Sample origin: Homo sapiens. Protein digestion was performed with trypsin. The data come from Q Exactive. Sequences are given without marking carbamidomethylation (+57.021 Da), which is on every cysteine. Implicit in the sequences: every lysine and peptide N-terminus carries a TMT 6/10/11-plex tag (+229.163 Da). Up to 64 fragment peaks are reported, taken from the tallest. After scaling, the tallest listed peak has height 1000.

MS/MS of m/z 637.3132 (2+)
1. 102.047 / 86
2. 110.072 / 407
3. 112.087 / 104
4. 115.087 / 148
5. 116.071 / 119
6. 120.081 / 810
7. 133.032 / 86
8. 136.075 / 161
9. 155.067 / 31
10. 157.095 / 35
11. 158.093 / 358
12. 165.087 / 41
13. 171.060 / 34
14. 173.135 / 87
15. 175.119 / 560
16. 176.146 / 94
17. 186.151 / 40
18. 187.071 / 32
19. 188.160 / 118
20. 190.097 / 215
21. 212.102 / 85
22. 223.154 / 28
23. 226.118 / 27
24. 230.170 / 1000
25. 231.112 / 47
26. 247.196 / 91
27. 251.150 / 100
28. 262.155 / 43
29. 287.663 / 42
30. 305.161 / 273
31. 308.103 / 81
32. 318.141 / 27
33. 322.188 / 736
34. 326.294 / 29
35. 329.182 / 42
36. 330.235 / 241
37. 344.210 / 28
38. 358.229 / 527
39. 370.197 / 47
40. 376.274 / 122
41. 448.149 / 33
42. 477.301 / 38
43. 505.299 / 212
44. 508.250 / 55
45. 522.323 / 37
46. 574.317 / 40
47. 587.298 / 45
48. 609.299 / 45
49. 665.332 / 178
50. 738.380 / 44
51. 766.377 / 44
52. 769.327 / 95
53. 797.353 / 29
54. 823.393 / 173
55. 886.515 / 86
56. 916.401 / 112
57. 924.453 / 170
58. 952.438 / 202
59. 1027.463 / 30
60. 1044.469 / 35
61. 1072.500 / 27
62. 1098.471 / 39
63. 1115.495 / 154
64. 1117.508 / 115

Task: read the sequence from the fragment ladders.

For the precursor at m/z 637.3132 in charge state 2+, the neutral mass is 1272.612 Da.

Take water plus a proton (19.018) as the start and read the y series from the C-terminus:
y1 175.119: +156.101 = R
y2 322.188: +147.069 = F
y ion 508.250: +186.062 = a gap (could be W, or A + D, or E + G, in either order)
y ion 609.299: +101.049 = T
y ion 769.327: +160.028 = C(+57.02)
y ion 916.401: +147.074 = F
Going from the last y ion to the whole peptide (MH+): 357.22 = Q with the terminal +229.16

b series, reading in from the N-terminus, initial value a proton (1.007):
b1 358.229: +357.222 = Q with the terminal +229.16
b2 505.299: +147.070 = F
b3 665.332: +160.033 = C(+57.02)
b4 766.377: +101.045 = T
b5 823.393: +57.016 = G
b6 952.438: +129.045 = E
Last b ion to whole peptide (MH+, less water): 303.17 = a gap (could be F + R, in either order)

matched_peptide = QFCTGEFR; calculated_mass = 1272.612 Da.

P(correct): 99%
Peak labels: y1 (175.12), y2 (322.19), y4 (508.25), y5 (609.30), y6 (769.33), y7 (916.40), b1 (358.23), b2 (505.30), b3 (665.33), b4 (766.38), b5 (823.39), b6 (952.44), y1-NH3 (158.09), y2-NH3 (305.16), a1 (330.24), a2 (477.30), a4 (738.38), int. GE (187.07), int. CTGE (448.15), imm(R-NH3) (112.09), imm(F) (120.08), cleaved tag (230.17)